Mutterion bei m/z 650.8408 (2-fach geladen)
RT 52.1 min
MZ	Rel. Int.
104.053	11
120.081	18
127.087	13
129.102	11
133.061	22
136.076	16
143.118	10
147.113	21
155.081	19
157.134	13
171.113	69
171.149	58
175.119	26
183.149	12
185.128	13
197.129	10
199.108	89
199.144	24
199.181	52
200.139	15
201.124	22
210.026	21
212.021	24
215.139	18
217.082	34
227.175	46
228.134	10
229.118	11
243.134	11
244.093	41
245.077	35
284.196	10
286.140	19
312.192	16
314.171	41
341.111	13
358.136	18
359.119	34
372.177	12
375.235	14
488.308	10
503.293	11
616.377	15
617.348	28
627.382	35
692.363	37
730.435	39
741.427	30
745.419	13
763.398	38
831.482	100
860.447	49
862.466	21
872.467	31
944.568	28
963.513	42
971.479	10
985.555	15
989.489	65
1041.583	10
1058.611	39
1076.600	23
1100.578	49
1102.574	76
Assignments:
m/z 175.119: y1 +R
m/z 375.235: y3 +SL
m/z 503.293: y4 +Q
m/z 616.377: y5 +L
m/z 745.419: y6 +E
m/z 860.447: y7 +D
m/z 989.489: y8 +E
m/z 1102.574: y9 +L
m/z 199.108: b2 +(+26.02)-TA
m/z 312.192: b3 +L
m/z 971.479: y8-H2O
m/z 171.113: a2
m/z 284.196: a3
m/z 314.171: internal ALE
Proposed peptide: (+26.02)-TALEDELQSLR
Chance of being right: 70%
Other contenders: -

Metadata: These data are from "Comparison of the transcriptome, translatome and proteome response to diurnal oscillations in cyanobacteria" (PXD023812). Sampled organism(s): Synechocystis sp. PCC 6803 substr. GT-I. Conditions of this sample: strain: PCC 6803 substrain GT-I; material: cells; medium: BG-11; setting: turbidostat photobioreactor, artificial day-night light regime, 7% CO2. Enzyme used for proteolysis: trypsin. Spectra from Q Exactive HF, fragmentation method HCD.